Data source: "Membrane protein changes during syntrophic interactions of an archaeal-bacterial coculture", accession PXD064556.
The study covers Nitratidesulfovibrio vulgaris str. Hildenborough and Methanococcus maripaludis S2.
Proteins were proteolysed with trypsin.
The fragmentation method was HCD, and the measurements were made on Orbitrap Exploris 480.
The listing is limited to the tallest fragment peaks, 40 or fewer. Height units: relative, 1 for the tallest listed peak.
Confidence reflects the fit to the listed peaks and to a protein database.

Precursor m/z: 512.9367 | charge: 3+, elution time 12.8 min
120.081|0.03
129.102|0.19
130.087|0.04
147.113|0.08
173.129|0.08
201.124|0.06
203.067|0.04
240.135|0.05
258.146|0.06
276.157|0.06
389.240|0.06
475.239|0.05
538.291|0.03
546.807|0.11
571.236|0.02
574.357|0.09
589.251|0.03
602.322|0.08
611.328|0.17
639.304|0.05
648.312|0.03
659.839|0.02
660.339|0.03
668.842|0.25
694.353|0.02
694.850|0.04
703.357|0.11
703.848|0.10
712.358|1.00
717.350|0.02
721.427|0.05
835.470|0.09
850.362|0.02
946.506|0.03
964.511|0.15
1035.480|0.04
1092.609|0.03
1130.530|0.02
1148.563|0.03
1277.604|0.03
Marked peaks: 147.113 -> y1 +K, 276.157 -> y2 +E, 389.240 -> y3 +L, 574.357 -> y5 +GK, 721.427 -> y6 +F, 835.470 -> y7 +N, 964.511 -> y8 +E, 1092.609 -> y9 +K, 546.807 -> y9^2+, 611.328 -> y10^2+ +E, 668.842 -> y11^2+ +D, 712.358 -> y12^2+ +S, 475.239 -> y12^3+, 201.124 -> b2 +IS, 1148.563 -> b10, 129.102 -> y1-H2O, 130.087 -> y1-NH3, 258.146 -> y2-H2O, 946.506 -> y8-H2O, 538.291 -> y9-NH3^2+, 602.322 -> y10-H2O^2+, 659.839 -> y11-H2O^2+, 703.357 -> y12-H2O^2+, 703.848 -> y12-NH3^2+, 173.129 -> a2, 203.067 -> internal SD, 120.081 -> immonium F, 660.339 -> y11-H2O^2+ iso1
ID: ISDEKENFGKLEK
Certainty: 99%
Not ruled out: none
Modified residues: none
Monoisotopic mass: 1535.7831 Da
Explained intensity: 89%
Bond coverage: 11 of 12
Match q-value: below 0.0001
From protein: Arginine--tRNA ligase (argS, Q6LYG5)
Location: 97-109
Species: Methanococcus maripaludis
Order not shown by the fragments: G9-K10